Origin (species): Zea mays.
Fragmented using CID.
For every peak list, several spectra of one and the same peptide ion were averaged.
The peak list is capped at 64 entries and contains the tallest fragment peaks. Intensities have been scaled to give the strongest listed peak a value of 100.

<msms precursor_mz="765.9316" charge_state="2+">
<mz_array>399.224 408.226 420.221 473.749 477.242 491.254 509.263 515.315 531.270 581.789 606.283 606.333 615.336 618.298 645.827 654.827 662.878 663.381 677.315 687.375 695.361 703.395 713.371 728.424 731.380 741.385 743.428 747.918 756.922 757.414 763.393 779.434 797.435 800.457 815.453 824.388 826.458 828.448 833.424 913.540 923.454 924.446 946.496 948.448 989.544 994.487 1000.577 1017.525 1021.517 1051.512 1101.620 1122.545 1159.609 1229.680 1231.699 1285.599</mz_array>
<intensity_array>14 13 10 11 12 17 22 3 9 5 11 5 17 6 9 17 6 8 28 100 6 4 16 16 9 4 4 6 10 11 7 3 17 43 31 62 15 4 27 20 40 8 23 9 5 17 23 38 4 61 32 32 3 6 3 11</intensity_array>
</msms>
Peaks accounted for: 420.221 y3, 477.242 y4, 531.270 b5, 606.333 y11-H2O++, 615.336 y11++, 618.298 b6, 662.878 y12-H2O++, 663.381 y12-H2O++ isotope, 687.375 y6, 703.395 a7, 713.371 b7-H2O, 731.380 b7, 756.922 p-H2O++, 757.414 p-NH3++, 800.457 y7, 826.458 b8-H2O, 913.540 y8, 1000.577 y9, 1101.620 y10, 1229.680 y11
Sequences that fit:
1) TSLQTSLLPIGC(cam)IK: 99%
Chemical formula: C67H119N17O21S; Residues whose order the peaks leave open: T1-L3, P9-I10, C12-K14